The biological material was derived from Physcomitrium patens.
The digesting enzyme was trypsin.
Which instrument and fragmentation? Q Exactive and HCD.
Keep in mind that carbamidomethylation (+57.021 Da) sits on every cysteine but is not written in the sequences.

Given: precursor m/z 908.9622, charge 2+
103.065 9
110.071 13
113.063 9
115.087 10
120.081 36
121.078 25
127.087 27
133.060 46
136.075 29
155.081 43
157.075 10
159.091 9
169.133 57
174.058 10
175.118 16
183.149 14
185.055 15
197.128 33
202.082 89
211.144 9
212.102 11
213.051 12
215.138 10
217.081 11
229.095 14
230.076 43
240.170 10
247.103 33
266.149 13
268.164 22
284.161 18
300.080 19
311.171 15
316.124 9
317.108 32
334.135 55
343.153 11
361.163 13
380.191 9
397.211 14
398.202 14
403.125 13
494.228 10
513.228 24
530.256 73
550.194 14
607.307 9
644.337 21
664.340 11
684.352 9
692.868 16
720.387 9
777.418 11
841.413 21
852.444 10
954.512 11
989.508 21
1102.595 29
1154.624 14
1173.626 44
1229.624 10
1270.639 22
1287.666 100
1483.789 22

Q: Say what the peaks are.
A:
- y1, 133.060
- y2, 247.103
- y3, 334.135
- y5, 530.256
- b2, 155.081
- b3, 268.164
- b4, 397.211
- b8, 852.444
- b9, 989.508
- b10, 1102.595
- b11, 1173.626
- b12, 1287.666
- b12(2+), 644.337
- b13(2+), 692.868
- b14, 1483.789
- y2-H2O, 229.095
- y2-NH3, 230.076
- y3-H2O, 316.124
- y3-NH3, 317.108
- y5-NH3, 513.228
- b5-NH3, 494.228
- b6-NH3, 607.307
- b7-NH3, 720.387
- b12-NH3, 1270.639
- b13-NH3(2+), 684.352
- a2, 127.087
- a3, 240.170
- internal PV-CO, 169.133
- internal PL-CO, 183.149
- internal PV, 197.128
- internal SN, 202.082
- internal PL, 211.144
- internal NP, 212.102
- internal PVS-H2O, 266.149
- internal PVS, 284.161
- internal NPV, 311.171
- internal NPVS, 398.202
- imm H, 110.071

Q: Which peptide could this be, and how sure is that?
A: GPLENLLDHLANPVSNN (0.99)

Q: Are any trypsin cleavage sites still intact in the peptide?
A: Zero.

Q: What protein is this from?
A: Chlorophyll a-b binding protein, chloroplastic (LOC112296073, A0A2K1IZ77), residues 280 to 296.